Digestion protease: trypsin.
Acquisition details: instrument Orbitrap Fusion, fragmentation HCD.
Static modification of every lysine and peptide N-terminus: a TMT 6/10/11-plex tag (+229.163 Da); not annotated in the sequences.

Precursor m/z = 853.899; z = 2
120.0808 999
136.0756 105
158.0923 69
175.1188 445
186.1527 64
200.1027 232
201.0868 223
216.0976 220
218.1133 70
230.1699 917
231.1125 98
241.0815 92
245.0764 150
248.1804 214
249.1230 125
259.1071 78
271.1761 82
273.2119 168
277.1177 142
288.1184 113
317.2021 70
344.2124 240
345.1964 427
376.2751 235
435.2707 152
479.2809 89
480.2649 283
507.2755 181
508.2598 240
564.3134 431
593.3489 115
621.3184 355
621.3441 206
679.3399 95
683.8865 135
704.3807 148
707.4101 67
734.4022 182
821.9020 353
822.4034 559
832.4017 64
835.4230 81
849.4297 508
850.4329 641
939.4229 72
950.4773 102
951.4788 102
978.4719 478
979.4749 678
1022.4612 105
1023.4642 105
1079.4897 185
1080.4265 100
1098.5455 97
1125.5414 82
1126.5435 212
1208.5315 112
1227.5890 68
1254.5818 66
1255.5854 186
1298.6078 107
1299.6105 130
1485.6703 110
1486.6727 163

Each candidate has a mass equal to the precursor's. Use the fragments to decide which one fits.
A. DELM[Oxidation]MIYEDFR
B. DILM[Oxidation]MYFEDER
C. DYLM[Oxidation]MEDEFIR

C - DYLM[Oxidation]MEDEFIR.

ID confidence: 0.95
Fragment assignments: imm F = 120.08, imm Y = 136.08, y1-NH3 = 158.09, y1 = 175.12, cleaved tag = 230.17, y2-NH3 = 271.18, a1 = 317.20, b1 = 345.20, y3 = 435.27, a2 = 480.26, b2 = 508.26, y4 = 564.31, a3 = 593.35, b3 = 621.34, y5 = 679.34, b4-CH4SO = 704.38, prec-CH4SO++ = 821.90, prec-CH4SO++ iso1 = 822.40, b5-CH4SO = 835.42, y7 = 939.42, y8-CH4SO = 1022.46, y8-CH4SO iso1 = 1023.46, b7-CH4SO = 1079.49, b8-CH4SO = 1208.53, y10-CH4SO = 1298.61, y10-CH4SO iso1 = 1299.61